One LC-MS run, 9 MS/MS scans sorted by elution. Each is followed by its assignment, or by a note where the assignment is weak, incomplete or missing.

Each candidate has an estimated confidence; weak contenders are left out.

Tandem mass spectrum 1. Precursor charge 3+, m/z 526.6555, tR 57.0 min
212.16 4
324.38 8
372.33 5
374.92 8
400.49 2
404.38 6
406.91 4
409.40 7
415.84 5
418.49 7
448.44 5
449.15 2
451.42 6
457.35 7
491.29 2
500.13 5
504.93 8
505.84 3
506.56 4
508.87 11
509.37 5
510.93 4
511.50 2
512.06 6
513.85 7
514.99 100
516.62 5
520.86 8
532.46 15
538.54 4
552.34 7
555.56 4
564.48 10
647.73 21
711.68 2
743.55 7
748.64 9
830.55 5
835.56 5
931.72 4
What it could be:
  [+304.2071]-VQPNST[-18.0106]LTK[+304.2071]: 65%
  [+304.2071]-VQPNSTLT[-18.0106]K[+304.2071]: 15%
  none of these: 20%
Positional isomers that this scan does not fully resolve.
Assigned peaks (best match): {"372.33": "b4++", "374.92": "y4++", "404.38": "b1+", "415.84": "b5++", "418.49": "y5++", "451.42": "y1+", "457.35": "b6++", "504.93": "b7-H2O++", "513.85": "b7++", "514.99": "y7-H2O++", "532.46": "b2+", "564.48": "b8++", "743.55": "b4+", "748.64": "y4+", "830.55": "b5+", "835.56": "y5+"}

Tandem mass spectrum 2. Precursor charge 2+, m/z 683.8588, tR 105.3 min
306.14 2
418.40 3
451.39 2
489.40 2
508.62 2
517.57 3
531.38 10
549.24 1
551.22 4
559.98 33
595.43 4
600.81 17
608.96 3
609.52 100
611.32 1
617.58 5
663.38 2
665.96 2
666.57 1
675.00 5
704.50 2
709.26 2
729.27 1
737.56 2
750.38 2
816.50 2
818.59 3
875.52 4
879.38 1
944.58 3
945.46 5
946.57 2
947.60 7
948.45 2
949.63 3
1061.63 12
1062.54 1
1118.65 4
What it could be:
  [+304.2071]-LAQSNGWGVM: 99%
PTMs: a TMTpro tag on the N-terminus
Molecular formula: C54[13C]7H96N14[15N]2O17S
Termini: one end was not made by the enzyme
Assigned peaks: {"306.14": "y3+", "418.40": "b1+", "489.40": "b2+", "531.38": "y5-H2O+ or b7++", "617.58": "b3+", "675.00": "precursor-H2O++", "704.50": "b4+", "818.59": "b5+", "875.52": "b6+", "1061.63": "b7+", "1062.54": "b7+ iso1", "1118.65": "b8+"}

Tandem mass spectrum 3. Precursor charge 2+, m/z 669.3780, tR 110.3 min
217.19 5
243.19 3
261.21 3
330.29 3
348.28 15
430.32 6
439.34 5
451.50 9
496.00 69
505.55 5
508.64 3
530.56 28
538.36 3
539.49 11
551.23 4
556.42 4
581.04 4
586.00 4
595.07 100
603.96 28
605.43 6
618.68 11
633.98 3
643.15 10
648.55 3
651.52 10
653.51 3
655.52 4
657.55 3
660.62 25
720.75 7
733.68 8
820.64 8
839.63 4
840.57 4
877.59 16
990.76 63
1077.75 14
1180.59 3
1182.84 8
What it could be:
  [+304.2071]-TVLDSGISEL: 99%
PTMs: a TMTpro tag on the N-terminus
Molecular formula: C52[13C]7H101N11[15N]2O21
From protein: Alpha-crystallin A chain (Cryaa, P24622)
Residues: 55-64
Termini: one end was not made by the enzyme
Assigned peaks: {"243.19": "y2-H2O+", "261.21": "y2+", "330.29": "y3-H2O+", "348.28": "y3+", "505.55": "b2+", "605.43": "y6+", "618.68": "b3+", "660.62": "precursor-H2O++", "733.68": "b4+", "820.64": "b5+", "877.59": "b6+", "990.76": "b7+", "1077.75": "b8+"}

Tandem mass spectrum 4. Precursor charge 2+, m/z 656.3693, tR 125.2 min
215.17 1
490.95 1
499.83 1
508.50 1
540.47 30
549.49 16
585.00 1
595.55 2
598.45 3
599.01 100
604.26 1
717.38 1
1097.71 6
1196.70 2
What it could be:
  [+304.2071]-IMNTFSVVP: 90%
PTMs: a TMTpro tag on the N-terminus
Molecular formula: C54[13C]7H99N11[15N]2O16S
Termini: one end was not made by the enzyme
Assigned peaks: {"215.17": "y2+", "549.49": "b2+", "1097.71": "b7+", "1196.70": "b8+"}

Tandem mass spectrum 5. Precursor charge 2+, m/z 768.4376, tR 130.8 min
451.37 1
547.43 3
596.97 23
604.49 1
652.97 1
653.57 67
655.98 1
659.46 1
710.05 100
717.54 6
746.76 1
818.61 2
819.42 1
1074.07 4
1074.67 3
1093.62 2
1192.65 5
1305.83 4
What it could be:
  [+304.2071]-AEVITC[+57.0215]DVLLV: 90%
PTMs: a TMTpro tag on the N-terminus and carbamidomethylation on C6
Molecular formula: C62[13C]7H119N13[15N]2O21S
From protein: Dihydrolipoyl dehydrogenase, mitochondrial (Dld, O08749)
Residues: 301-311
Termini: one end was not made by the enzyme
Assigned peaks: {"596.97": "b8++", "604.49": "b3+", "717.54": "b4+", "818.61": "b5+", "1093.62": "b7+", "1192.65": "b8+", "1305.83": "b9+"}

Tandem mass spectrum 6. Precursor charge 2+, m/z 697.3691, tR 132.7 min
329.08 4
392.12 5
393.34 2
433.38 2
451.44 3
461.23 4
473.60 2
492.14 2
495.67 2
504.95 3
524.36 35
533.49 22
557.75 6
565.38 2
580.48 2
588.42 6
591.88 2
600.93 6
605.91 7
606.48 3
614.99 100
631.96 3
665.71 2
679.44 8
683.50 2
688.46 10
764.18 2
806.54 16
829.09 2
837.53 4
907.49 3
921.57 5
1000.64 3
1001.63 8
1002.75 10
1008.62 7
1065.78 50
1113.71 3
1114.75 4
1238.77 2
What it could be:
  [+304.2071]-QFLLDSGYF: 99%
PTMs: a TMTpro tag on the N-terminus
Molecular formula: C61[13C]7H97N11[15N]2O18
From protein: Mitochondrial 2-oxoglutarate/malate carrier protein (Slc25a11, Q9CR62)
Residues: 207-215
Termini: one end was not made by the enzyme
Assigned peaks: {"329.08": "y2+", "433.38": "b1+", "580.48": "b2+", "588.42": "y5+", "688.46": "precursor-H2O++", "806.54": "b4+", "921.57": "b5+", "1008.62": "b6+", "1065.78": "b7+"}

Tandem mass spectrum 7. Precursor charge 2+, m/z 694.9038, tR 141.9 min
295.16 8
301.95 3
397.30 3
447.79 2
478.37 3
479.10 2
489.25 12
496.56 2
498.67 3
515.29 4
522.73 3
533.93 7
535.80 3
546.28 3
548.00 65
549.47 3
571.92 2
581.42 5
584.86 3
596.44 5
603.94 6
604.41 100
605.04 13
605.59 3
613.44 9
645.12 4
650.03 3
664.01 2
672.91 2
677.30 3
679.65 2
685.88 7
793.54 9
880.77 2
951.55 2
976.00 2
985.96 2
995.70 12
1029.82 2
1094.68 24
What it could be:
  [+304.2071]-LYLVSDVLY: 99%
PTMs: a TMTpro tag on the N-terminus
Molecular formula: C61[13C]7H106N10[15N]2O18
From protein: U2 snRNP-associated SURP motif-containing protein (U2surp, Q6NV83)
Residues: 595-603
Termini: one end was not made by the enzyme
Assigned peaks: {"295.16": "y2+", "581.42": "b2+", "596.44": "y5+", "677.30": "y6-H2O+", "793.54": "b4+", "995.70": "b6+", "1094.68": "b7+"}

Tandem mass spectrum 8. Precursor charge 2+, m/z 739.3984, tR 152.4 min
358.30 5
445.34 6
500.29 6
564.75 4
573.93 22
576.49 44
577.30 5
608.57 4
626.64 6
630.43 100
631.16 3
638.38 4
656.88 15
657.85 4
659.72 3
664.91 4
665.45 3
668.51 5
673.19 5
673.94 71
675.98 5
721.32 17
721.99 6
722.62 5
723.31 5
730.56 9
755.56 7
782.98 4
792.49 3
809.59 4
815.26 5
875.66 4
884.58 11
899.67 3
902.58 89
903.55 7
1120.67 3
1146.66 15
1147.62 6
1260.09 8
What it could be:
  [+304.2071]-YEASFPFLSL: 99%
PTMs: a TMTpro tag on the N-terminus
Molecular formula: C66[13C]7H105N11[15N]2O19
From protein: UPF0598 protein C8orf82 homolog (Q8VE95)
Residues: 90-99
Termini: one end was not made by the enzyme
Assigned peaks: {"576.49": "y5+", "577.30": "y5+ iso1", "668.51": "b3+", "730.56": "precursor-H2O++", "755.56": "b4+", "792.49": "y7-H2O+", "884.58": "b5-H2O+", "902.58": "b5+", "903.55": "b5+ iso1", "1146.66": "b7+", "1147.62": "b7+ iso1"}

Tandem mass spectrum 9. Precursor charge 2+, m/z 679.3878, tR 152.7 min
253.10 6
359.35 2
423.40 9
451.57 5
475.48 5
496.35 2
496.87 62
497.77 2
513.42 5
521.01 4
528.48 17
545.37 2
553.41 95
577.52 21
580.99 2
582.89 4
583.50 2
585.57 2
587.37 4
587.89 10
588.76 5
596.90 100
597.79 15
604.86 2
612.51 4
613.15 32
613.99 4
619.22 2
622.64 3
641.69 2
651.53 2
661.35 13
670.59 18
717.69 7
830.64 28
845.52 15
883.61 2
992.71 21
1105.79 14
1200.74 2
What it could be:
  [+304.2071]-AVLEQFLSF: 90%
PTMs: a TMTpro tag on the N-terminus
Molecular formula: C59[13C]7H101N11[15N]2O17
From protein: Neurobeachin (Nbea, Q9EPN1)
Residues: 559-567
Termini: one end was not made by the enzyme
Assigned peaks: {"253.10": "y2+", "475.48": "b2+", "513.42": "y4+", "670.59": "precursor-H2O++", "717.69": "b4+", "845.52": "b5+", "883.61": "y7+", "992.71": "b6+", "1105.79": "b7+"}

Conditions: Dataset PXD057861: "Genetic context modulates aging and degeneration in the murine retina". The sample comes from Mus musculus. Sample conditions: material: retina; mixed conditions: nine mouse strains at 4, 12 and 18 months, both sexes, plus pooled carrier channel. Proteins were digested with trypsin. Instrument and fragmentation method: Orbitrap Eclipse, CID. The fragment scans are low resolution (about ±0.5 m/z).